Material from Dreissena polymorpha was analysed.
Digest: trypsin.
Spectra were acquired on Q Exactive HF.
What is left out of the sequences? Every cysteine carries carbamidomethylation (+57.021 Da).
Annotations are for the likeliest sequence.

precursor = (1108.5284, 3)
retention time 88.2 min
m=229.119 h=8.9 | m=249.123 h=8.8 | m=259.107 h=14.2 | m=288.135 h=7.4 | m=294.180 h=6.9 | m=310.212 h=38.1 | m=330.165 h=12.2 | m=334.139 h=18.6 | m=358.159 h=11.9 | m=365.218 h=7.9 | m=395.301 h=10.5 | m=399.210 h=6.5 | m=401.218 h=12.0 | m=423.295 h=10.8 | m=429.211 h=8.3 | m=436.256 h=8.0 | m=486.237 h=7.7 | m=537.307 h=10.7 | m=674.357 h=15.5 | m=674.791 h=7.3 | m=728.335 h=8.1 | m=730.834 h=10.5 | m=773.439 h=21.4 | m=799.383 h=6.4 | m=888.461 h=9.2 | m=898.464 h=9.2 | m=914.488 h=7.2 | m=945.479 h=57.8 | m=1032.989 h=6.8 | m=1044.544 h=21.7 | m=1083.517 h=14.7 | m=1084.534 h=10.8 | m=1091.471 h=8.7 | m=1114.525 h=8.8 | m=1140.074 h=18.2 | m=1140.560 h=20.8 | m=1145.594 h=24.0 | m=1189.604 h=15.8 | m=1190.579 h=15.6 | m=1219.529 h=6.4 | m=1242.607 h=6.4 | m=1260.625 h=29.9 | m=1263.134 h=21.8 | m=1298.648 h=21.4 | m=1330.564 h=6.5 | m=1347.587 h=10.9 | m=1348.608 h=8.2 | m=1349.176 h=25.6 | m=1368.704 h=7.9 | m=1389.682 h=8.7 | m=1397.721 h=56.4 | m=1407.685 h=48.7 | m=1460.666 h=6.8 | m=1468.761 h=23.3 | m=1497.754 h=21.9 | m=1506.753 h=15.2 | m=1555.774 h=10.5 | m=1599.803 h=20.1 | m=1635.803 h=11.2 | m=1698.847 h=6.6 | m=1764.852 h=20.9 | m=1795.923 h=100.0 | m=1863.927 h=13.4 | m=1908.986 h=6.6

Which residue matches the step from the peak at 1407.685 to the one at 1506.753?
A gap of 99.068 fits valine (V), residue mass 99.068.

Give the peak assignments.
229.119: VE internal | 249.123: a2 | 259.107: b2-H2O | 294.180: y2 | 334.139: b3 | 358.159: VEE internal | 365.218: y3 | 429.211: b4-H2O | 436.256: y4 | 486.237: b5-H2O | 537.307: y5 | 674.357: y6 | 728.335: b8-H2O | 773.439: y7 | 888.461: y8 | 945.479: y9 | 1044.544: y10 | 1091.471: b11 | 1145.594: y11 | 1219.529: b12 | 1242.607: y12-H2O | 1260.625: y12 | 1330.564: b13-NH3 | 1347.587: b13 | 1389.682: y13-H2O | 1407.685: y13 | 1460.666: b14 | 1506.753: y14 | 1635.803: y15 | 1764.852: y16 | 1863.927: y17

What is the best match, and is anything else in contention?
  EFGLGGQGSEEQQLVEEVFDTVGDVHTAAFK, probability 99%

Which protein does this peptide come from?
GST N-terminal domain-containing protein (DPMN_005030, A0A9D4MRC7), residues 78 to 108.